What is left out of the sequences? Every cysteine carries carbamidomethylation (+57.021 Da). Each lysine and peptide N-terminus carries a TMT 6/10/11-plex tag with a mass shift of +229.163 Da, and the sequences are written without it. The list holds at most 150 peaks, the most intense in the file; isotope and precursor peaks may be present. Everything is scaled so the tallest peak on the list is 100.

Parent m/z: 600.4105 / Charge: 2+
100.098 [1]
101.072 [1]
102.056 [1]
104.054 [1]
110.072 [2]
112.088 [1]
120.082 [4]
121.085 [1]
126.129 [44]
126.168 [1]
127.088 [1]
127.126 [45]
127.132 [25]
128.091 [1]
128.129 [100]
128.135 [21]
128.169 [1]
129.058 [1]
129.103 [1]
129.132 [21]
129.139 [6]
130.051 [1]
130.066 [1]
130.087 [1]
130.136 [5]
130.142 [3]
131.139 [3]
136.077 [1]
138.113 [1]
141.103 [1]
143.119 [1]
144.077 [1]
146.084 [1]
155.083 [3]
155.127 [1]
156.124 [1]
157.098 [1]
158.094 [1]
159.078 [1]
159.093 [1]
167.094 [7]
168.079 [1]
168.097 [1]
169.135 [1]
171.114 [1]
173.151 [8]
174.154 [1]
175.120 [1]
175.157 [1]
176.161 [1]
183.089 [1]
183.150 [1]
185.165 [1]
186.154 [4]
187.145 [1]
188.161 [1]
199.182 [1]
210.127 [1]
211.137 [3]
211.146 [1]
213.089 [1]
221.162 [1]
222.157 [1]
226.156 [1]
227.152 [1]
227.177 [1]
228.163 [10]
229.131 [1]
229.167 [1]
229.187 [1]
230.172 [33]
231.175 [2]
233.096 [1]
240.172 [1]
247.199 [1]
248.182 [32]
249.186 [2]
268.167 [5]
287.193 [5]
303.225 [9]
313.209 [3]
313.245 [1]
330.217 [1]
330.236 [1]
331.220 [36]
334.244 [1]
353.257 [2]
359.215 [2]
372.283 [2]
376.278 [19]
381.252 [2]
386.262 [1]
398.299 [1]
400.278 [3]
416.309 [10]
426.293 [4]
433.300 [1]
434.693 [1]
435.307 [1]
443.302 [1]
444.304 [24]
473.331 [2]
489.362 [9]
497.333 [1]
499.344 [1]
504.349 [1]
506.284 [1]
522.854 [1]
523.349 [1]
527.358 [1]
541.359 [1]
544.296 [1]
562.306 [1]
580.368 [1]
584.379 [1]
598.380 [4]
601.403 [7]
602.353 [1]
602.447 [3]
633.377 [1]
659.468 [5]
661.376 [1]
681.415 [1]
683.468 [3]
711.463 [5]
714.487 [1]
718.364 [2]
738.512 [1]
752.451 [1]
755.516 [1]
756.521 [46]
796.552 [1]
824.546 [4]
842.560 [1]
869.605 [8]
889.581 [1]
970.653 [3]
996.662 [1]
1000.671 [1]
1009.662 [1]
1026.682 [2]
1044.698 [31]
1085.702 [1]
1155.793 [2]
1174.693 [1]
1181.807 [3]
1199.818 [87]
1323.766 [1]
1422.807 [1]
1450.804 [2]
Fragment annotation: y(1) 376.278; y(2) 489.362; y(3) 602.447; y(4) 659.468; y(4)++ 330.236; y(5) 756.521; y(6) 869.605; y(6)++ 435.307; b(1) 331.220; b(2) 444.304; b(3) 541.359; b(4) 598.380; b(5) 711.463; b(6) 824.546; b(2)-H2O 426.293; b(3)-H2O 523.349; b(4)-H2O 580.368; a(1) 303.225; a(2) 416.309; a(5) 683.468; a(6) 796.552; p 1199.818; LPG internal 268.167; LPGL internal 381.252; intact tag 230.172; tag reporter 126.129; tag reporter 127.126; tag reporter 127.132; tag reporter 128.129; tag reporter 128.135; tag reporter 129.132; tag reporter 129.139; tag reporter 130.136; tag reporter 130.142; tag reporter 131.139; intact tag isotope 231.175
Top hit: TLPGLLK (0.99)
Modifications: only the fixed ones
Mass error: +0.8 ppm
Intensity explained: 75%
Cleavages seen: 6 of 6
Protein: DNA-binding protein (H16_B1248, Q0K1T6)
Organism: Cupriavidus necator
Precursor neutral mass: 1198.806 Da
Termini: one end was not made by the enzyme

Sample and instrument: The sample is from Cupriavidus necator H16. Recorded for this sample: strain: H16; material: cells. Protein cleavage by trypsin. Instrument for these spectra: Q Exactive. Charge deconvolution was applied to those fragments whose charge was readable.